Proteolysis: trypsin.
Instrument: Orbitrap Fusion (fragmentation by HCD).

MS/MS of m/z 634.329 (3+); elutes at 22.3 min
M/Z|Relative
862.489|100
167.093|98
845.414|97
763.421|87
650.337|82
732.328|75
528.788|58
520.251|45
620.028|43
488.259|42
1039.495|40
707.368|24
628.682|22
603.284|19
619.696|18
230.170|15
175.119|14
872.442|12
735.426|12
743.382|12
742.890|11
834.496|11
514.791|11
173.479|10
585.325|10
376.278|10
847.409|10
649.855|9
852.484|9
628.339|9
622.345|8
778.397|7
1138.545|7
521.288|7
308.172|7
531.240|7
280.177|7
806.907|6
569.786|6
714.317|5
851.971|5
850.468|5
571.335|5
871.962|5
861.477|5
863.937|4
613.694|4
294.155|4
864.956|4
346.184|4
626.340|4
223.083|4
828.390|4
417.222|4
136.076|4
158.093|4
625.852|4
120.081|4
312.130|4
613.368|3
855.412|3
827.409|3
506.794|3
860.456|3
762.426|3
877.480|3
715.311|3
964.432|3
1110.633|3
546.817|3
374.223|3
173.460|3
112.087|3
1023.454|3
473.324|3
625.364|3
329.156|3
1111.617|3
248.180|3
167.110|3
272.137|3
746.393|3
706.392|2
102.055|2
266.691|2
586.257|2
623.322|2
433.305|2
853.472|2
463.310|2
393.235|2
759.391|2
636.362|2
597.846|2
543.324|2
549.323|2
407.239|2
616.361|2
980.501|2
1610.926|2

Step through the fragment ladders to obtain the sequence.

From precursor m/z 634.329 and charge 3+, the neutral mass comes to 1899.965 Da.

Stepping through the y ions from the C-terminus, beginning from water plus a proton (19.018):
y1 175.119: +156.101 = R
y3 346.184: +171.065 = a gap (could be G + N, in either order)
y4 417.222: +71.038 = A
y5 488.259: +71.037 = A
y6 603.284: +115.025 = D
y7 732.328: +129.044 = E
y8 845.414: +113.086 = L/I
y9 1039.495: +194.081 = H(+57.02)
Between the last y ion and the whole peptide (MH+): 861.48 = a gap (residues unknown)

b series | from N-terminus | start H+ (1.007):
b2 374.223: +373.216 = a gap (could be G + S, after taking off the terminal +229.16, in either order)
b3 521.288: +147.065 = F
b4 650.337: +129.049 = E
b5 763.421: +113.084 = L/I
b6 862.489: +99.068 = V

Sequence with mass gaps: [373.216 Da]FELVH(+57.02)LEDAA[171.065 Da]R. Any L could be I.

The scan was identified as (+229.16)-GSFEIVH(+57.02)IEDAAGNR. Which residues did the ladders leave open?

(+229.16)-GS accounts for the 373.216 gap (calc. 373.216).
GN accounts for the 171.065 gap (calc. 171.064).
Whole peptide: calculated 1899.964 Da, measured 1899.965.

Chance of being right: 0.90
Annotated peaks: b6 (862.489) | y8 (845.414) | b5 (763.421) | b4 (650.337) | y7 (732.328) | b7(2+) (528.788) | y9(2+) (520.251) | y5 (488.259) | y9 (1039.495) | b10(2+) (707.368) | y6 (603.284) | cleaved tag (230.170) | y1 (175.119) | a5 (735.426) | b11(2+) (742.890) | a6 (834.496) | b8(2+) (585.325) | b9(2+) (649.855) | a4 (622.345) | b12(2+) (778.397) | b3 (521.288) | int H(+57.02)I (308.172) | int H(+57.02)I-CO (280.177) | b13(2+) (806.907) | y10(2+) (569.786) | y7-H2O (714.317) | b14(2+) (863.937) | int VH(+57.02) (294.155) | y3 (346.184) | y8-NH3 (828.390) | y4 (417.222) | y1-NH3 (158.093) | imm. F (120.081) | y8-H2O (827.409) | b2 (374.223) | imm. R-NH3 (112.087) | y3-NH3 (329.156) | y2-NH3 (272.137) | imm. E (102.055) | y6-NH3 (586.257) | int IVH(+57.02) (407.239)